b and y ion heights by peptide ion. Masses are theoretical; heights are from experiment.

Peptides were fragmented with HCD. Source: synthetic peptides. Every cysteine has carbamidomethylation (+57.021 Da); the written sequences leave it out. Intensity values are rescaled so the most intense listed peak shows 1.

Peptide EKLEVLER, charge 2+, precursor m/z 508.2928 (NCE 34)
175.119=0.467 [y1];
258.145=0.120 [b2];
304.162=0.152 [y2];
371.229=0.207 [b3];
417.246=0.380 [y3];
443.771=0.174 [y7 2+];
500.271=0.022 [b4];
516.314=0.576 [y4];
645.357=0.717 [y5];
758.441=1.000 [y6];
886.536=0.011 [y7]

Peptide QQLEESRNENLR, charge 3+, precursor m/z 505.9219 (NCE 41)
175.119=0.920 [y1];
257.124=0.040 [b2];
288.203=0.060 [y2];
401.220=0.050 [y6 2+];
402.246=0.240 [y3];
444.736=1.000 [y7 2+];
509.257=0.490 [y8 2+];
531.289=0.140 [y4];
573.779=0.570 [y9 2+];
628.294=0.180 [b5];
630.321=0.720 [y10 2+];
645.331=0.470 [y5];
694.350=0.040 [y11 2+];
871.427=0.220 [b7]

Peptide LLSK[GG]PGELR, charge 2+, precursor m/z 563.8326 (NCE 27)
175.119=0.040 [y1];
227.175=0.160 [b2];
288.203=0.090 [y2];
314.207=0.030 [b3];
407.233=0.070 [y6 2+];
450.749=0.280 [y7 2+];
474.267=0.020 [y4];
507.291=0.140 [y8 2+];
556.345=0.090 [b4];
571.320=1.000 [y5];
813.458=0.090 [y6];
839.462=0.010 [b7];
900.490=0.570 [y7];
1013.574=0.040 [y8]

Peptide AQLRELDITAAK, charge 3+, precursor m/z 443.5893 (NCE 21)
147.113=0.020 [y1];
195.621=0.010 [y4 2+];
200.103=0.180 [b2];
218.150=0.020 [y2];
235.148=0.010 [b4 2+];
252.163=0.020 [y5 2+];
289.187=0.030 [y3];
299.669=0.010 [b5 2+];
356.211=0.020 [b6 2+];
390.235=0.130 [y4];
413.725=0.070 [b7 2+];
470.267=0.020 [b8 2+];
503.319=0.080 [y5];
508.790=0.090 [y9 2+];
520.790=0.010 [b9 2+];
565.332=1.000 [y10 2+];
598.331=0.030 [b5];
618.346=0.120 [y6];
629.362=0.140 [y11 2+];
711.415=0.020 [b6];
826.442=0.080 [b7]

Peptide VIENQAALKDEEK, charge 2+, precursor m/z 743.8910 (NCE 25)
147.113=0.145 [y1];
213.160=0.382 [b2];
276.155=0.237 [y2];
342.202=0.118 [b3];
405.198=0.145 [y3];
456.245=0.066 [b4];
516.272=0.026 [y9 2+];
520.225=0.211 [y4];
573.293=0.355 [y10 2+];
584.304=0.132 [b5];
637.815=1.000 [y11 2+];
648.320=0.237 [y5];
655.341=0.092 [b6];
670.838=0.026 [b12 2+];
694.357=0.329 [y12 2+];
726.378=0.132 [b7];
761.404=0.197 [y6];
832.441=0.342 [y7];
839.462=0.079 [b8];
903.478=0.421 [y8];
967.557=0.013 [b9];
1031.537=0.118 [y9];
1082.584=0.145 [b10];
1145.580=0.263 [y10];
1211.627=0.211 [b11];
1274.622=0.395 [y11];
1340.669=0.145 [b12]

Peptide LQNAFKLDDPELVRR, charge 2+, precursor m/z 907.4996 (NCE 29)
175.119=0.170 [y1];
242.150=0.070 [b2];
356.193=0.050 [b3];
427.230=0.080 [b4];
543.373=0.050 [y4];
574.298=0.050 [b5];
620.854=0.010 [y10 2+];
694.388=0.020 [y11 2+];
702.393=0.030 [b6];
729.907=0.020 [y12 2+];
769.468=1.000 [y6];
786.928=0.050 [y13 2+];
815.477=0.060 [b7];
850.958=0.020 [y14 2+];
884.495=0.210 [y7];
930.504=0.190 [b8];
999.522=0.030 [y8];
1045.531=0.600 [b9];
1112.606=0.020 [y9];
1240.701=0.020 [y10];
1387.769=0.020 [y11];
1639.880=0.040 [b14]

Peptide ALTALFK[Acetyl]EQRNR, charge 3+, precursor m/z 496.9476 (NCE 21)
185.128=0.100 [b2];
286.176=0.030 [b3];
357.213=0.010 [b4];
436.738=0.010 [y6 2+];
510.273=0.110 [y7 2+];
566.815=0.160 [y8 2+];
602.333=0.190 [y9 2+];
652.857=1.000 [y10 2+];
709.399=0.030 [y11 2+]

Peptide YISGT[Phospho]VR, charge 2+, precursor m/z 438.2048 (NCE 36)
175.119=1.000 [y1];
274.187=0.890 [y2];
277.155=0.100 [b2];
599.255=0.320 [y5];
712.339=0.050 [y6]

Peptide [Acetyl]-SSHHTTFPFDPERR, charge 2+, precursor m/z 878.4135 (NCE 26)
175.119=0.180 [y1];
331.220=0.120 [y2];
354.141=0.060 [b3];
491.200=0.090 [b4];
557.315=1.000 [y4];
592.247=0.060 [b5];
693.295=0.050 [b6];
701.847=0.040 [y11 2+];
770.376=0.030 [y12 2+];
813.892=0.030 [y13 2+];
840.363=0.090 [b7];
916.464=0.050 [y7];
1063.532=0.010 [y8];
1164.580=0.030 [y9];
1199.512=0.540 [b10];
1265.627=0.020 [y10];
1425.607=0.050 [b12];
1581.708=0.030 [b13]

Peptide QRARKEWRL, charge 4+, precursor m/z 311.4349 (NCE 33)
132.102=0.130 [y1];
256.656=0.410 [b4 2+];
285.167=0.070 [b2];
288.203=1.000 [y2];
320.704=0.160 [b5 2+];
356.204=0.430 [b3];
474.282=0.820 [y3];
478.265=0.580 [b7 2+];
479.783=0.170 [y7 2+];
512.305=0.070 [b4];
603.325=0.270 [y4];
731.420=0.110 [y5]

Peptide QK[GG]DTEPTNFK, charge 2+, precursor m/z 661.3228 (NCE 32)
147.113=0.190 [y1];
294.181=0.210 [y2];
371.204=0.040 [b2];
408.224=0.160 [y3];
509.272=0.070 [y4];
587.278=0.020 [b4];
606.325=1.000 [y5];
735.367=0.150 [y6];
836.415=0.460 [y7];
951.442=0.430 [y8];
1193.580=0.030 [y9]

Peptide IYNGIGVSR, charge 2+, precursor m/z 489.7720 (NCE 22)
175.119=0.010 [y1];
262.151=0.070 [y2];
277.155=0.530 [b2];
351.698=0.040 [y7 2+];
361.219=0.040 [y3];
391.198=0.110 [b3];
418.241=0.450 [y4];
433.230=0.090 [y8 2+];
448.219=0.100 [b4];
531.325=0.090 [y5];
561.303=0.060 [b5];
588.346=0.280 [y6];
702.389=1.000 [y7];
865.453=0.200 [y8]

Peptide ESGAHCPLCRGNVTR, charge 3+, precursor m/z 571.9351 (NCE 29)
175.119=0.120 [y1];
217.082=0.040 [b2];
274.103=0.080 [b3];
482.199=0.080 [b5];
536.788=0.720 [y9 2+];
546.299=0.040 [y5];
616.803=1.000 [y10 2+];
642.230=0.080 [b6];
685.332=0.640 [y11 2+];
720.851=0.080 [y12 2+];
749.362=0.400 [y13 2+];
792.878=0.080 [y14 2+]

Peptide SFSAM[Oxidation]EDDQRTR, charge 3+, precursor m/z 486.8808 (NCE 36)
175.119=0.186 [y1];
235.108=0.233 [b2];
276.167=0.116 [y2];
280.667=1.000 [y4 2+];
338.180=0.512 [y5 2+];
395.694=0.186 [y6 2+];
460.215=0.186 [y7 2+];
533.733=0.116 [y8 2+];
560.326=0.140 [y4];
569.251=0.093 [y9 2+];
612.767=0.372 [y10 2+];
675.353=0.047 [y5]